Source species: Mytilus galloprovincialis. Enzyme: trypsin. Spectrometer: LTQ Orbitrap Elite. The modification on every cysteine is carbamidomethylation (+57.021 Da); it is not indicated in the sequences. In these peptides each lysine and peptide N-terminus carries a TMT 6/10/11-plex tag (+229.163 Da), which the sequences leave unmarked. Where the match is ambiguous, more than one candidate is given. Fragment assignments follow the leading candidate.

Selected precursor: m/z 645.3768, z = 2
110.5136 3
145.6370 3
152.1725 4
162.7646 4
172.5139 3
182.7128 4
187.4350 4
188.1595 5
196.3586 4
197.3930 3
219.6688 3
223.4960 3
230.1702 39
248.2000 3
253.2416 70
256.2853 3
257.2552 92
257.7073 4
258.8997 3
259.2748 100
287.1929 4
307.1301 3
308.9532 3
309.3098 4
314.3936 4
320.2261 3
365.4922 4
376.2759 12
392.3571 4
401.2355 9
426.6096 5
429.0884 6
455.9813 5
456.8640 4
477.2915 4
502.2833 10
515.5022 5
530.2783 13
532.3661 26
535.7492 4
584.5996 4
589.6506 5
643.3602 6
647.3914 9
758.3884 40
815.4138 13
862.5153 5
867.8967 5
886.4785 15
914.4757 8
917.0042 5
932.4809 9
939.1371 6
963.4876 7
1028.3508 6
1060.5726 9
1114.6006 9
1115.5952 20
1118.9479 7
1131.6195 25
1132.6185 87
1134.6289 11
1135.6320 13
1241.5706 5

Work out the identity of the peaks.
376.2759 = y1; 532.3661 = y3; 647.3914 = y4; 502.2833 = y7(2+); 287.1929 = b1; 401.2355 = b2; 530.2783 = b3; 643.3602 = b4; 758.3884 = b5; 815.4138 = b6; 914.4757 = b7; 886.4785 = a7; 230.1702 = whole tag

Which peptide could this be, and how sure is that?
{"GNEIDGVK": "high, 99%"}

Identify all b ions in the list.
b1, b2, b3, b4, b5, b6 and b7.

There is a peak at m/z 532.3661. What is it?
m/z 532.3661 is assigned as y3, that is, the last 3 residues (GVK), charge 1+.

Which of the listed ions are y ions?
y1, y3, y4 and y7.